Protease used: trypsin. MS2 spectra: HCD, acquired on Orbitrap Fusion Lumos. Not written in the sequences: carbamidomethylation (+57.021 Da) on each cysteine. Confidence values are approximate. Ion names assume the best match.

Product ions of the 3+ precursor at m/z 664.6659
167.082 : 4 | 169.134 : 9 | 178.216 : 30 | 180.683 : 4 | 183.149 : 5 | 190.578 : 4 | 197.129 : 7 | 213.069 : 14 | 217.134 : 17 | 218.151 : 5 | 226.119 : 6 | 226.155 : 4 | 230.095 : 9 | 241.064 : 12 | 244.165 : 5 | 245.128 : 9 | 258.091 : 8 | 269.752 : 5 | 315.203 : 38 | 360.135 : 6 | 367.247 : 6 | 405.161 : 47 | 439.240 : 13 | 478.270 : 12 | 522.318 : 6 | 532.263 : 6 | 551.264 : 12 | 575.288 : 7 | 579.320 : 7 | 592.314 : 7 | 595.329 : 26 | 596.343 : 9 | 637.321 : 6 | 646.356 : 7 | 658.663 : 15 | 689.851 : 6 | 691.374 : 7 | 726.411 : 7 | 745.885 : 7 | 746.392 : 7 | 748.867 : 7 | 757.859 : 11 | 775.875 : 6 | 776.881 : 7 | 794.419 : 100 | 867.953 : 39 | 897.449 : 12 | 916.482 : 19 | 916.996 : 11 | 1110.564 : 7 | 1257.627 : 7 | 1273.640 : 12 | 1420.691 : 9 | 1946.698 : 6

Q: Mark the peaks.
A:
218.151 y2 +AK
315.203 y3 +P
478.270 y4 +Y
592.314 y5 +N
691.374 y6 +V
745.885 y13++
794.419 y14++ +P
867.953 y15++ +F
916.482 y16++ +P
258.091 b2 +CP
405.161 b3 +F
757.859 b13++
575.288 y5-NH3
748.867 b13-H2O++
230.095 a2
658.663 p-H2O+++
217.134 int(PF-CO)
245.128 int(PF)
367.247 int(PLR)
746.392 y13++ isotope

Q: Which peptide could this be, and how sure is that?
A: CPFPLRPDNGFVNYPAK (very strong, 99%)

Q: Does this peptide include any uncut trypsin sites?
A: There are none.